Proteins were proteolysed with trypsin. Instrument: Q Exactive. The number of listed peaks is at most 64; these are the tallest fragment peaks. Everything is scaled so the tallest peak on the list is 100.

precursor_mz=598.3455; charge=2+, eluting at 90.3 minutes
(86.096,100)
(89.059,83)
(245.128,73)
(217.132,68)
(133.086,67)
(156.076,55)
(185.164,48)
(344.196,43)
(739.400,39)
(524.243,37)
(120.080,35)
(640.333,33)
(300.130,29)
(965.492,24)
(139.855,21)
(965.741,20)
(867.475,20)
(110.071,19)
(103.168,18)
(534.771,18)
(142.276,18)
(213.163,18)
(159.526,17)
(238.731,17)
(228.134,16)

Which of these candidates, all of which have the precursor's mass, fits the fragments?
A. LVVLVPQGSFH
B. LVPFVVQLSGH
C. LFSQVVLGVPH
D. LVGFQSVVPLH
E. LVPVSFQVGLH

Answer B: LVPFVVQLSGH.

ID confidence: very high, 99%
Marked peaks:
  156.076 y1
  300.130 y3
  640.333 y6
  739.400 y7
  213.163 b2
  524.243 y5-NH3
  185.164 a2
  217.132 PF-CO internal
  228.134 VQ internal
  245.128 PF internal
  344.196 VPF internal
  86.096 immonium L/I
  110.071 immonium H
  120.080 immonium F